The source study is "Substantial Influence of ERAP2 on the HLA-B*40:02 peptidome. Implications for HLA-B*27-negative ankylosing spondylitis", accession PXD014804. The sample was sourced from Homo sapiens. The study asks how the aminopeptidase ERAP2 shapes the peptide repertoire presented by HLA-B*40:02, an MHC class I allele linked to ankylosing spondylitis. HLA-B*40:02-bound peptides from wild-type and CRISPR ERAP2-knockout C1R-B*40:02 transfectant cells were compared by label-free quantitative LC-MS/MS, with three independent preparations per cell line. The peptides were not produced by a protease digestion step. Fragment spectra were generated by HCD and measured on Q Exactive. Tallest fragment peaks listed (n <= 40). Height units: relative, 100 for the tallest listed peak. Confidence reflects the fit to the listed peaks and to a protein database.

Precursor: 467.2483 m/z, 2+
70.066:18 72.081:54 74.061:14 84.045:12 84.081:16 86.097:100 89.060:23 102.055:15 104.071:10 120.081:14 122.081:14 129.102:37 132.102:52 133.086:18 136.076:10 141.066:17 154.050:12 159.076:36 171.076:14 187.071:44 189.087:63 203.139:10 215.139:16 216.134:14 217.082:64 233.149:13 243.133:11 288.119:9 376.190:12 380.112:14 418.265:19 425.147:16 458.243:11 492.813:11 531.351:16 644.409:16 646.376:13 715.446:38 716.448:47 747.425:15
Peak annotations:
132.102: y1
203.139: y2
418.265: y4
531.351: y5
646.376: y6
747.425: y7
187.071: b2
288.119: b3
159.076: a2
458.243: p-H2O^2+
74.061: immonium T
84.045: immonium E-H2O
84.081: immonium K-NH3
86.097: immonium L/I
102.055: immonium E
Proposed peptide: GETDLSKAL
Assignment confidence: 99%
Molecular formula: C39H68N10O16
Calculated mass: 932.4815 Da
Error: +0.6 ppm
Share of listed intensity explained: 40%
Bonds covered: 6 of 8
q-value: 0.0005
Protein match: Inositol monophosphatase 2 (IMPA2, O14732)
Residues: 161-169
Observed mass: 932.482 Da